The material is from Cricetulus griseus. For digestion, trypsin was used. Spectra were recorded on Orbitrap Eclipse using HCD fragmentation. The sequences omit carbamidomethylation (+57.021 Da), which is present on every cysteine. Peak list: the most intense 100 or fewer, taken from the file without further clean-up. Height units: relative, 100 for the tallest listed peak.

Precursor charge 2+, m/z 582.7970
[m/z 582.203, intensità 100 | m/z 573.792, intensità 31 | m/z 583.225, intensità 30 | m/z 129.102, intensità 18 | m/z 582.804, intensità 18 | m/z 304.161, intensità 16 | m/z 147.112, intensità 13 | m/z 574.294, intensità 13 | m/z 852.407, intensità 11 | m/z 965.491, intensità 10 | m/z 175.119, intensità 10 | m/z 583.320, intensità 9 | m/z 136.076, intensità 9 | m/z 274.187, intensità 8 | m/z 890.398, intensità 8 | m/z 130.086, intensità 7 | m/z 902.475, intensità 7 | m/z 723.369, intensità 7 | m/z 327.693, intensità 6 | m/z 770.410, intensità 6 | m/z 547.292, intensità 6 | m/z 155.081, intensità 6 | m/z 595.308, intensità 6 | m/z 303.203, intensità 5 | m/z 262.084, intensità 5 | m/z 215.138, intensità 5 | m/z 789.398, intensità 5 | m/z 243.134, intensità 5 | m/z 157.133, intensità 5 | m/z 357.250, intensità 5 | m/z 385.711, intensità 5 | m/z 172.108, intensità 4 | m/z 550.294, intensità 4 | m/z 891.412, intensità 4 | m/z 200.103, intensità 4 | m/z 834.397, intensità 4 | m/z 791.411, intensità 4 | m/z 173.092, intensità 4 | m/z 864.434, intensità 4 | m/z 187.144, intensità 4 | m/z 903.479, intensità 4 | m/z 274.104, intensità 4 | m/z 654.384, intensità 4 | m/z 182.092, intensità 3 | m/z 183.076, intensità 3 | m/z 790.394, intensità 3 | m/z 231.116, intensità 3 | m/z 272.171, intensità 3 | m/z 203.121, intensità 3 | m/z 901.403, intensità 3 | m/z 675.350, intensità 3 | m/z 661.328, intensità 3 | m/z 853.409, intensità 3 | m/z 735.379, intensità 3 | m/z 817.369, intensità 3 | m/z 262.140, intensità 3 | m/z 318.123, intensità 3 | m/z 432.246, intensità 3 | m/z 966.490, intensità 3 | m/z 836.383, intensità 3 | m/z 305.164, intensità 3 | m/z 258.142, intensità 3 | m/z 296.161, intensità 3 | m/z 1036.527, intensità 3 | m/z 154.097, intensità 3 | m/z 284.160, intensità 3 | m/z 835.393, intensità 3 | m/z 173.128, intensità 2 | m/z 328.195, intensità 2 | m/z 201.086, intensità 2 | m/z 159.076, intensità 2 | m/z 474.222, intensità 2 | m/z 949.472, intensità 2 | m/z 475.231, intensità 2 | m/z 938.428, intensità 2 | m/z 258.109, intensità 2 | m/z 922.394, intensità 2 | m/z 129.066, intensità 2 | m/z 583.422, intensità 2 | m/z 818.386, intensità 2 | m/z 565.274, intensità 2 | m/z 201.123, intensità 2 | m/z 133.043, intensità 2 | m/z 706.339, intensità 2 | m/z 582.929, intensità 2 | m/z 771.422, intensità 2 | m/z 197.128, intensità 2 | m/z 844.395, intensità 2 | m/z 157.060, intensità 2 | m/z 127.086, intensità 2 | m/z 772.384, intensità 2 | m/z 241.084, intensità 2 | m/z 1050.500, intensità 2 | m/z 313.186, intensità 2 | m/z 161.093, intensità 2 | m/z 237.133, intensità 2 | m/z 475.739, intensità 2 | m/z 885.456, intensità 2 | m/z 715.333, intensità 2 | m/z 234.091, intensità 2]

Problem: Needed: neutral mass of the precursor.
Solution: Taking the proton mass 1.00728 off the m/z and then multiplying by 2 gives 1163.579 Da.

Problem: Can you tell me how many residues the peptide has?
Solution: 10 amino acid residues.

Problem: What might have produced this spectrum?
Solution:
1. QALEQYEGVK 99%

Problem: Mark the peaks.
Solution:
y1	147.112
y3	303.203
y4	432.246
y5	595.308
y6	723.369
y7	852.407
y8	965.491
y9	1036.527
b2	200.103
b3	313.186
y1-H2O	129.102
y1-NH3	130.086
y6-NH3	706.339
y7-H2O	834.397
b2-H2O	182.092
b2-NH3	183.076
b3-NH3	296.161
b6-H2O	715.333
b8-H2O	901.403
a2	172.108
prec-H2O^2	573.792
imm. Y	136.076
prec-H2O^2+i	574.294
y7-H2O+i	835.393
y7+i	853.409
y8+i	966.490

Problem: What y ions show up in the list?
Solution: y1, y3, y4, y5, y6, y7, y8 and y9.

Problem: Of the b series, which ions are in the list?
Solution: b2 and b3.